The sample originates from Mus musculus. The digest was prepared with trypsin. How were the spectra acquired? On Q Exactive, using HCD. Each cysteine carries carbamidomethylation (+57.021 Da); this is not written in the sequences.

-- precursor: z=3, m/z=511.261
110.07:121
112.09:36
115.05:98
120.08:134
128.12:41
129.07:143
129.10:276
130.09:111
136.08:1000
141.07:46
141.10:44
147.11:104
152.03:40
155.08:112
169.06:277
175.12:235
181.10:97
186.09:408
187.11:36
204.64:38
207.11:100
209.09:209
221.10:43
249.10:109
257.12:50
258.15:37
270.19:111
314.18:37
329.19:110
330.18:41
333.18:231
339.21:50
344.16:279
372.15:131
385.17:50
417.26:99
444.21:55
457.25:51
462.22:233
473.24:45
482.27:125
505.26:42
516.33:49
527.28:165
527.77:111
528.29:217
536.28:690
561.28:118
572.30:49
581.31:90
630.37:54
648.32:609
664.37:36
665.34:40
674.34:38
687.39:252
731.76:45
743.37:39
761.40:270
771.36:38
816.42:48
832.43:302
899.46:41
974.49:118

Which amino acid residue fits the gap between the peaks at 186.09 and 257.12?
Subtraction gives 71.03, which matches the residue mass of alanine (A) (71.04).

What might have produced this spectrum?
GQANSK(gg)ALSVEGEK, 99%

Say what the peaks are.
y6 = 648.32, b2 = 186.09, y8 = 832.43, b2-NH3 = 169.06, y1-H2O = 129.10, y7 = 761.40, y4 = 462.22, y3 = 333.18, y5 = 561.28, y1-NH3 = 130.09, y1 = 147.11, y10++ = 581.31, y4-H2O = 444.21, b3 = 257.12, y10-H2O++ = 572.30, prec-H2O+++ = 505.26, y12-NH3++ = 665.34, y2-H2O = 258.15

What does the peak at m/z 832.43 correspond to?
m/z 832.43 is labelled y8, which refers to the last 8 residues (ALSVEGEK), charge 1+.

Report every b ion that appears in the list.
b2 and b3.

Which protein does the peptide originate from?
DmX-like protein 1 (Dmxl1, Q6PNC0), residues 2364 to 2377.